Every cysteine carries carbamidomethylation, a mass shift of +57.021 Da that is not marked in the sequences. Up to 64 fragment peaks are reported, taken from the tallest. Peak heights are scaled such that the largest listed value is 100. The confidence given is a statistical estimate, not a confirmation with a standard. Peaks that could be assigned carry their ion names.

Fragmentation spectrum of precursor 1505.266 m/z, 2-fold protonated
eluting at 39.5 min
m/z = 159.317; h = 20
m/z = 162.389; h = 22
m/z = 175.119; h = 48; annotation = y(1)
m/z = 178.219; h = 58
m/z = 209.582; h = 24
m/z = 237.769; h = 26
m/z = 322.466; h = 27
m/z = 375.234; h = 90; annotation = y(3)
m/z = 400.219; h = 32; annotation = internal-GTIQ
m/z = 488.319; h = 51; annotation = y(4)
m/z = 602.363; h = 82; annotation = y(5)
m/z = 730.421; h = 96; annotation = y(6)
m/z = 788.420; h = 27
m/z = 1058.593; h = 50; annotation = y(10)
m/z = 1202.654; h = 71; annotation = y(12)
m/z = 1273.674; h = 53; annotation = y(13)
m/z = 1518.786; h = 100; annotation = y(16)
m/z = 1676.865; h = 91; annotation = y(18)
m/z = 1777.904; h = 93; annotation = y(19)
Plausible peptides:
1. GISVTGAQGSFQVTGTGSTAGSGGTIQNISLR (confidence 0.90)
Modified residues: none
Formula: C125H209N39O47
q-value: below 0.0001
Taxon: Flavobacterium johnsoniae
Measured neutral mass: 3008.517 Da

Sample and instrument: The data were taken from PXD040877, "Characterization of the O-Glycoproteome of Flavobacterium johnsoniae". The sample comes from Flavobacterium johnsoniae UW101. Sample details: strain: UW101; extract: SDS-PAGE gel bands, trypsin digest. Proteins were proteolysed with trypsin. Acquisition instrument: Orbitrap Fusion Lumos.